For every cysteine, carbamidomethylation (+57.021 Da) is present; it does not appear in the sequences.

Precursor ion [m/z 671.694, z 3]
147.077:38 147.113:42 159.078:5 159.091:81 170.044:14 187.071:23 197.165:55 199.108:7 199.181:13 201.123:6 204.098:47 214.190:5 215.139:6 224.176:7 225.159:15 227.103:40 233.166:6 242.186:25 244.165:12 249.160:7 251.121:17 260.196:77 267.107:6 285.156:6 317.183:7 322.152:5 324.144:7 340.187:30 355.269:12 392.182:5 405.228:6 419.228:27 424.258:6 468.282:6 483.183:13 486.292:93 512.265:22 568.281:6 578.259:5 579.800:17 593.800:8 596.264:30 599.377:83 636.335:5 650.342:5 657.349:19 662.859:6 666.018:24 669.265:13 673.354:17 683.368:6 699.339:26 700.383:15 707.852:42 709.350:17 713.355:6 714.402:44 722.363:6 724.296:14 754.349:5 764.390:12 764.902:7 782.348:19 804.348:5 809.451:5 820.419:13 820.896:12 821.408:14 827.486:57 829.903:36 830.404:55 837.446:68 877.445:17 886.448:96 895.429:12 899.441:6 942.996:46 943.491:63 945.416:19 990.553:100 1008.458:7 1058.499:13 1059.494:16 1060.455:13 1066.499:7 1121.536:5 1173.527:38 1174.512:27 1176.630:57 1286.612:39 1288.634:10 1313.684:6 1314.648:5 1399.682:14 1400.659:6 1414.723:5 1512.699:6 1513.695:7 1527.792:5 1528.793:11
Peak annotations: 147.113: y1 +K; 260.196: y2 +L; 486.292: y4 +PE; 599.377: y5 +L; 714.402: y6 +D; 827.486: y7 +L; 990.553: y8 +Y; 1176.630: y9 +W; 1313.684: y10 +H; 657.349: y10++; 829.903: y13++ +SEE; 886.448: y14++ +I; 942.996: y15++ +I; 242.186: b2 +KI; 355.269: b3 +I; 700.383: b6 +SEE; 837.446: b7 +H; 419.228: b7++; 512.265: b8++ +W; 593.800: b9++ +Y; 650.342: b10++ +L; 707.852: b11++ +D; 1527.792: b12 +L; 764.390: b12++; 877.445: b14++ +PE; 468.282: y4-H2O; 713.355: y11-NH3++; 820.896: y13-H2O++; 224.176: b2-H2O; 225.159: b2-NH3; 683.368: b6-NH3; 820.419: b7-NH3; 699.339: b11-NH3++; 214.190: a2; 809.451: a7; 666.018: prec-NH3+++; 199.108: internal PE-CO; 201.123: internal IS; 227.103: internal PE; 267.107: internal EH; 324.144: internal HW; 340.187: internal LPE; 392.182: internal YLD; 483.183: internal SEEH; 578.259: internal WYLD; 159.091: imm. W; 830.404: y13++ isotope; 943.491: y15++ isotope
Peptide call: KIISEEHWYLDLPELK (almost certain)
Chemical formula: C95H145N21O27
Species: Homo sapiens
Neutral mass: 2012.060 Da
Order not fixed by the main ion series: S4-E6, P13-E14

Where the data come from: Source organism: Homo sapiens. The sample: run type: fraction series; strain: MHCC97H; material: cells; health: hepatocellular carcinoma; method: Q Exactive, data-dependent LC-MS/MS; fraction: fraction 10. Fragmentation method: HCD.